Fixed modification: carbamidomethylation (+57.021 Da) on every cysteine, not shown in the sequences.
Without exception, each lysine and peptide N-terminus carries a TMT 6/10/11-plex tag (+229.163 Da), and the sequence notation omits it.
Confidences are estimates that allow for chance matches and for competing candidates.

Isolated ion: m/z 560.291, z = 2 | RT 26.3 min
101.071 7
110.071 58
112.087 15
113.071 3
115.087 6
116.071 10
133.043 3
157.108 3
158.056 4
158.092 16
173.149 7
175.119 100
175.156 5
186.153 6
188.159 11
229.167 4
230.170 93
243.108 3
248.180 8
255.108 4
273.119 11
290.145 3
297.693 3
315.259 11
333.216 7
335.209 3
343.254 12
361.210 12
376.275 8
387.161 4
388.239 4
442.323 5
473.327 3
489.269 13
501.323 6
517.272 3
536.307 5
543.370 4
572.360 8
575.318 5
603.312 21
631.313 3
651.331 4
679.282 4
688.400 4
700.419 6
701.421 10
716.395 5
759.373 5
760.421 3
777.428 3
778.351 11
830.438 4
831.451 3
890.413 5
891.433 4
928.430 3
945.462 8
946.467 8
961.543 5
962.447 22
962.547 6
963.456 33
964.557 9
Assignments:
  175.119 y1 +R
  290.145 y2 +D
  517.272 y4 +LN
  631.313 y5 +N
  759.373 y6 +Q
  361.210 b1 +M
  489.269 b2 +Q
  603.312 b3 +N
  716.395 b4 +L
  830.438 b5 +N
  945.462 b6 +D
  157.108 y1-H2O
  158.092 y1-NH3
  273.119 y2-NH3
  387.161 y3-NH3
  928.430 b6-NH3
  333.216 a1
  575.318 a3
  688.400 a4
  101.071 imm. Q
  112.087 imm. R-NH3
  230.170 cleaved tag
  946.467 b6 13C
Match: MQNLNDR (high)
Mods: only the fixed ones
Elemental formula: C42[13C]4H79N14[15N]O15S
Share of listed intensity explained: 51%

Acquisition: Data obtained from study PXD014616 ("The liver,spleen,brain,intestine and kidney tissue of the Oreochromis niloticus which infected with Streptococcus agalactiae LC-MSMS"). Source species: Oreochromis niloticus niloticus. Sample details: fraction: 10. For digestion, trypsin was used. Setup: Q Exactive, HCD.